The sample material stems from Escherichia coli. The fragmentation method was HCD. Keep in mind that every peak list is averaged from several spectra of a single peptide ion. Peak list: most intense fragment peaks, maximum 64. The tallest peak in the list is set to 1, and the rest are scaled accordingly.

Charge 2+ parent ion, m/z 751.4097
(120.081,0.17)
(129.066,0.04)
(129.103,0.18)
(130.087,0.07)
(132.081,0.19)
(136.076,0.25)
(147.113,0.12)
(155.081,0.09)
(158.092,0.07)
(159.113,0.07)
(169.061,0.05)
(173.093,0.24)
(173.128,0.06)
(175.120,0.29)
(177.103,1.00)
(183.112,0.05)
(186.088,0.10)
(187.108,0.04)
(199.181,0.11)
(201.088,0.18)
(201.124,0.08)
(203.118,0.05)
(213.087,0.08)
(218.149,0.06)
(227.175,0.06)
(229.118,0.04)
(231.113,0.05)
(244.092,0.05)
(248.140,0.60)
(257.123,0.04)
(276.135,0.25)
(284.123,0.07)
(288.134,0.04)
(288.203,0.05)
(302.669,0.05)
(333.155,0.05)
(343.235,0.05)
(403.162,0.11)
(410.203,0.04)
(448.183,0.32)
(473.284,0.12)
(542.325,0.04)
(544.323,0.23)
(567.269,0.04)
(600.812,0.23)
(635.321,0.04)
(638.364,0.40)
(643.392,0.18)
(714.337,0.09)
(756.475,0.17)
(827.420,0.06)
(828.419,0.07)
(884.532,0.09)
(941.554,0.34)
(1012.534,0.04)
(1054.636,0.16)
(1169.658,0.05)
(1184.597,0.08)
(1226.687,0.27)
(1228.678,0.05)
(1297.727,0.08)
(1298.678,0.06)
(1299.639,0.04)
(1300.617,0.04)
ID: (cam)-FAGDLGQLVAGQIR (prob. 99%)
Mods: carbamidomethylation on the N-terminus; Formula: C66H108N20O20; Intensity explained: 57%; Residues the ladder does not order: G11-Q12
Labelled peaks: 175.120 is y1, 288.203 is y2, 473.284 is y4, 544.323 is y5, 643.392 is y6, 756.475 is y7, 884.532 is y8, 941.554 is y9, 1054.636 is y10, 1169.658 is y11, 1226.687 is y12, 1297.727 is y13, 276.135 is b2, 333.155 is b3, 448.183 is b4, 158.092 is y1-NH3, 177.103 is a1, 248.140 is a2, 129.066 is internal AG, 186.088 is internal GQ, 201.124 is internal DL-CO, 229.118 is internal DL, 244.092 is internal AGD, 257.123 is internal AGQ, 120.081 is imm(F)